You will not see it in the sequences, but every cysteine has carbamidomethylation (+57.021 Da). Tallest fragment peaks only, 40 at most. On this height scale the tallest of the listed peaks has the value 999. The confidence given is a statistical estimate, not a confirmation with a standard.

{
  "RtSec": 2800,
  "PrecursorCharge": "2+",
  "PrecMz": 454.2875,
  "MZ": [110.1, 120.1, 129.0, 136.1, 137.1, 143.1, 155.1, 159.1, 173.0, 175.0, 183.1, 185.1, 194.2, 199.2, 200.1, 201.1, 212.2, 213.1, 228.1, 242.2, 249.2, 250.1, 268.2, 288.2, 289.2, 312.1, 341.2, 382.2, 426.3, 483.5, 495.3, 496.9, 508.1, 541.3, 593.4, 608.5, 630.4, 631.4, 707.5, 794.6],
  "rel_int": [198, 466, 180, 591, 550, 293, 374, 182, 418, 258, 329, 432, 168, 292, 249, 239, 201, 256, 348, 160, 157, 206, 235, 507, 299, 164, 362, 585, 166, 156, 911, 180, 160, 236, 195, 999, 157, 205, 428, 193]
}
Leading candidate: EAVLLNLK[+8.0142] [confident, 99%]
Mods: a heavy SILAC label on K8 | Elemental formula: C35[13C]6H74N8[15N]2O12 | Calculated mass: 906.5630 Da | Mass error: -2.8 ppm | Matched intensity: 36% | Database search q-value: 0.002 | From protein: Large ribosomal subunit protein mL44 (MRPL44, Q9H9J2) | Taxon: Homo sapiens | Observed mass: 906.560 Da | Residues the ladder does not order: E1-A2
Matched peaks: 155.1 y1, 268.2 y2, 382.2 y3, 495.3 y4, 608.5 y5, 707.5 y6, 201.1 b2, 183.1 b2-H2O, 173.0 a2

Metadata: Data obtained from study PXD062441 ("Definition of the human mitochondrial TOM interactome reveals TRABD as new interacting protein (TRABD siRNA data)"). Material from Homo sapiens was analysed. The sample: strain: HEK293 Flp-In T-REx; material: whole cell lysate; medium: SILAC DMEM high glucose with 10% dialyzed FBS; time: 72 h after siRNA transfection; silac mix: TRABD siRNA versus non-targeting siRNA. Protein digestion was performed with trypsin. Data were collected with HCD fragmentation on Orbitrap Ascend. MS2 resolution: low (0.5 m/z tolerance).